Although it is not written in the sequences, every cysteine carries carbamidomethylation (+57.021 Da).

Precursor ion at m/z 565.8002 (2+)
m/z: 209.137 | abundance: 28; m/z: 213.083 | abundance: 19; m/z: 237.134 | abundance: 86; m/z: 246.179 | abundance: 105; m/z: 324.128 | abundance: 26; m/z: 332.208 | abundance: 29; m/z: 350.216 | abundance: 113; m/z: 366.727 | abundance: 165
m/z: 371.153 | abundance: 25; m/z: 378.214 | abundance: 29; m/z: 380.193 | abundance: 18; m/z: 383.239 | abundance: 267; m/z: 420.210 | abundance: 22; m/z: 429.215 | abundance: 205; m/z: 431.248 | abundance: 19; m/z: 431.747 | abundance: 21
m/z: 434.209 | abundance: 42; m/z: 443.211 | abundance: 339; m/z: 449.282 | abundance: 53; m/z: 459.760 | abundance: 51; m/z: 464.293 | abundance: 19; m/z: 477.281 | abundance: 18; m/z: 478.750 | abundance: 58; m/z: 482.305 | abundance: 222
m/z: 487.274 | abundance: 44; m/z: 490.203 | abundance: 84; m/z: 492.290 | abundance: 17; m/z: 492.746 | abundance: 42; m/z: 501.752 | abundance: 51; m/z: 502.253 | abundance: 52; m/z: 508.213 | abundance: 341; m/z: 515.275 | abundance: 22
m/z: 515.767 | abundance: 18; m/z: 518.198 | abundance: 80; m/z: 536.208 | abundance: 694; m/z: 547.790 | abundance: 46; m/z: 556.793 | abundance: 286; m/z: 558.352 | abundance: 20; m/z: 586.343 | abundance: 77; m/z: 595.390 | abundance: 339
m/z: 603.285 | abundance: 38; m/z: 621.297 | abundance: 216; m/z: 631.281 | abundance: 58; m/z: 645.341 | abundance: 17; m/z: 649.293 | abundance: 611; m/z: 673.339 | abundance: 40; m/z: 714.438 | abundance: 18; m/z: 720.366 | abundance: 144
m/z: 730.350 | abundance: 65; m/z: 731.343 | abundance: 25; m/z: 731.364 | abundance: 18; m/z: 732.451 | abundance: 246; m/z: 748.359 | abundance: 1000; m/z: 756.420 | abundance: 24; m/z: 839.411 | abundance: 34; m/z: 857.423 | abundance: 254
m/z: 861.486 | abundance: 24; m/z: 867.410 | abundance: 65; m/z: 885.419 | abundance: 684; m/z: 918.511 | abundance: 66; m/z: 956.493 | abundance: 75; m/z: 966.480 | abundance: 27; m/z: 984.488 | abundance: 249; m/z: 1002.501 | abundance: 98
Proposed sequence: [-18.0106]-ETGEHLVHVK
Confidence in the match: medium
Observed mass: 1129.586 Da
Peak annotations: 246.179: y2, 383.239: y3, 482.305: y4, 595.390: y5, 732.451: y6, 366.727: y6 2+, 861.486: y7, 431.248: y7 2+, 918.511: y8, 459.760: y8 2+, 213.083: b2, 536.208: b5, 649.293: b6, 748.359: b7, 885.419: b8, 443.211: b8 2+, 984.488: b9, 492.746: b9 2+, 464.293: y4-H2O, 518.198: b5-H2O, 631.281: b6-H2O, 730.350: b7-H2O, 867.410: b8-H2O, 434.209: b8-H2O 2+, 966.480: b9-H2O, 508.213: a5, 621.297: a6, 720.366: a7, 857.423: a8, 956.493: a9, 556.793: precursor-H2O 2+, 209.137: int. VH-CO, 237.134: int. VH, 324.128: int. GEH, 350.216: int. HLV, 380.193: int. EHL, 449.282: int. LVHV, 487.274: int. HLVH

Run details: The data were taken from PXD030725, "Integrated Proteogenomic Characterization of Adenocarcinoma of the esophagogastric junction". The sample was obtained from Homo sapiens. Conditions of this sample: material: esophagogastric junction tissue. Enzymatic digestion was performed using trypsin. Mass spectrometer: autoflex.